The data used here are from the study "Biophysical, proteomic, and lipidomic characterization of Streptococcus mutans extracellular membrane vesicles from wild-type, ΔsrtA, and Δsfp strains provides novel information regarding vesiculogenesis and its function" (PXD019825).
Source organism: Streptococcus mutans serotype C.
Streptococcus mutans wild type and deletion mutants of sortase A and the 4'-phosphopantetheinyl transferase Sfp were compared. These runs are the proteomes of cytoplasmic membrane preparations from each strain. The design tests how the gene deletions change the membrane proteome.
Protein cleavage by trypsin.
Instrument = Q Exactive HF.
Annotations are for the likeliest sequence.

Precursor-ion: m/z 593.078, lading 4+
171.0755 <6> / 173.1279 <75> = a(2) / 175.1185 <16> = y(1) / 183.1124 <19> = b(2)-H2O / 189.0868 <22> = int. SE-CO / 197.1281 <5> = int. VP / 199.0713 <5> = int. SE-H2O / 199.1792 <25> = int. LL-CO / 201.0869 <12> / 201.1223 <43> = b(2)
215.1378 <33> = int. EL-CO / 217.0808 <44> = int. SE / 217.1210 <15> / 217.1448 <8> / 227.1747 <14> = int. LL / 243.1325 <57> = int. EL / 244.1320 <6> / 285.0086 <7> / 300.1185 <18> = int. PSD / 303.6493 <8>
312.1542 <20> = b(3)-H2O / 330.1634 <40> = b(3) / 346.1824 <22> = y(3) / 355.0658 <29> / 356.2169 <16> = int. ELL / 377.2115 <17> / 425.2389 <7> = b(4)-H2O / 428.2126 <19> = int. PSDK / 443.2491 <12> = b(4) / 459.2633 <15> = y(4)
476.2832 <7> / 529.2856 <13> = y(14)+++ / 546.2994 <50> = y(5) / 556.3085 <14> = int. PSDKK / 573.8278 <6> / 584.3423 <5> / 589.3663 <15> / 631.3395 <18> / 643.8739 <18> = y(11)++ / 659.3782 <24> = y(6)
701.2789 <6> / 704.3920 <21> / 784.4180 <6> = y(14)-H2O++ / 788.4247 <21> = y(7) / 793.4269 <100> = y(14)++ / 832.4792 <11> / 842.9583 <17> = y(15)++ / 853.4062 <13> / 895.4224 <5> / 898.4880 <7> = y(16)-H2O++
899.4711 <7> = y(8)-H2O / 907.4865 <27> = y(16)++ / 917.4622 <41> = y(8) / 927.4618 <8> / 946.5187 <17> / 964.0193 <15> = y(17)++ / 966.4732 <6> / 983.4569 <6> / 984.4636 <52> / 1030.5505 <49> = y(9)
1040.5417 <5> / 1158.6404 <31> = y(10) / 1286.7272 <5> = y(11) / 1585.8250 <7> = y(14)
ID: LSELLEVPSDKKIEELSLGNR (secure, 99%)
Mods: none
Elemental formula: C103H177N27O36
Monoisotopic mass: 2368.2850 Da
Matched intensity: 76%
Backbone bonds with an ion: 16 of 20
Organism: Streptococcus mutans
Order taken from the database: L1-S2, P8-D10, G19-N20